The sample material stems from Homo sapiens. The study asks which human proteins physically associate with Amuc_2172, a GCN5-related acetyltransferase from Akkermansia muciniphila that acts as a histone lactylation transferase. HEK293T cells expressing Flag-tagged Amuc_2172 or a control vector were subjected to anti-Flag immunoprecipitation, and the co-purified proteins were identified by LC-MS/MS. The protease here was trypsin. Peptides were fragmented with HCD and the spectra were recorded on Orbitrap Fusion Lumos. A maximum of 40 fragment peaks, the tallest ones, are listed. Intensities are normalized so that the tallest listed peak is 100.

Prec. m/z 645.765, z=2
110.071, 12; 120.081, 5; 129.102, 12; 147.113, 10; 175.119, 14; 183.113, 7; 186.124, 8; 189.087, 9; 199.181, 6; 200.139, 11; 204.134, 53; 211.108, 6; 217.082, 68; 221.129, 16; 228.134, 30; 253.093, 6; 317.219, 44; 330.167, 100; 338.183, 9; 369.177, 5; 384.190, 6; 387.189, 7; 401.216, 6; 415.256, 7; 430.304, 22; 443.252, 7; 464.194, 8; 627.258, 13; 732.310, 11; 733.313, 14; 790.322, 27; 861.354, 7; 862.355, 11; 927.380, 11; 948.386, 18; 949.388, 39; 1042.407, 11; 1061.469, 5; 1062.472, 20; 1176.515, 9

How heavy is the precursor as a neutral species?
By the relation M = (m/z − 1.00728) × 2, M is 1289.515 Da.

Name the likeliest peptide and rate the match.
TFDHYC[+57.0215]EYR
Assignment confidence: 0.99

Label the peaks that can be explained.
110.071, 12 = imm. H; 120.081, 5 = imm. F; 129.102, 12 = unassigned; 147.113, 10 = unassigned; 175.119, 14 = y1; 183.113, 7 = unassigned; 186.124, 8 = unassigned; 189.087, 9 = unassigned; 199.181, 6 = unassigned; 200.139, 11 = unassigned; 204.134, 53 = unassigned; 211.108, 6 = unassigned; 217.082, 68 = unassigned; 221.129, 16 = a2; 228.134, 30 = unassigned; 253.093, 6 = unassigned; 317.219, 44 = unassigned; 330.167, 100 = unassigned; 338.183, 9 = y2; 369.177, 5 = unassigned; 384.190, 6 = unassigned; 387.189, 7 = unassigned; 401.216, 6 = unassigned; 415.256, 7 = unassigned; 430.304, 22 = unassigned; 443.252, 7 = unassigned; 464.194, 8 = y6++; 627.258, 13 = y4; 732.310, 11 = unassigned; 733.313, 14 = unassigned; 790.322, 27 = y5; 861.354, 7 = unassigned; 862.355, 11 = unassigned; 927.380, 11 = y6; 948.386, 18 = unassigned; 949.388, 39 = unassigned; 1042.407, 11 = y7; 1061.469, 5 = unassigned; 1062.472, 20 = unassigned; 1176.515, 9 = unassigned
Probably mixed in: INISEGNC[+57.0215]PER/2 at m/z 644.80, with b2 228.134, y3 401.216, y6 732.310, y7 861.354, y8 948.386, y9 1061.469